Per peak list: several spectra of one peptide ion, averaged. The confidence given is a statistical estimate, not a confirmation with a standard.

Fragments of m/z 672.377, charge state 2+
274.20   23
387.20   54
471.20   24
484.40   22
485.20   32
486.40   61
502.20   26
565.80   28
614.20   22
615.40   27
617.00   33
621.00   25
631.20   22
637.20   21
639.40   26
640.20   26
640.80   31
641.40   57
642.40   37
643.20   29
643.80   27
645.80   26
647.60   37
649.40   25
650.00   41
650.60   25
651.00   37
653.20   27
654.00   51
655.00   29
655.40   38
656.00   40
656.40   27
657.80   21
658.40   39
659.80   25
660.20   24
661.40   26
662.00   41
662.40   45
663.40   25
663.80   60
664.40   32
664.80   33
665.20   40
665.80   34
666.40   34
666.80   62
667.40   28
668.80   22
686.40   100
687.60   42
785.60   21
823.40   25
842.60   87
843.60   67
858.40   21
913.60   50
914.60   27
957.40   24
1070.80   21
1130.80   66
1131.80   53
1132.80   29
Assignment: NVGC[Carbamidomethyl]AGVTVVIVR
Estimated probability: 99%
Alternative assignments: n/a
Modifications: carbamidomethylation on C4
Molecular formula: C57H102N18O17S
Intensity explained: 39%
Cleavages seen: 9 of 12
Order taken from the database: G3-C4, T8-V9, V12-R13
Identified fragments: 274.20 = y2, 387.20 = y3, 486.40 = y4, 686.40 = y6, 785.60 = y7, 842.60 = y8, 913.60 = y9, 1130.80 = y11, 565.80 = y11^2+, 615.40 = y12^2+, 502.20 = b5, 658.40 = b7, 858.40 = b9, 957.40 = b10, 1070.80 = b11, 484.40 = b5-18, 485.20 = b5-17, 663.80 = precursor-18^2+, 687.60 = y6 isotope, 914.60 = y9 isotope, 1131.80 = y11 isotope

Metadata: Sampled organism(s): Danio rerio. Ions fragmented via CID. Fragments were measured at unit resolution, so match them within 0.5 m/z.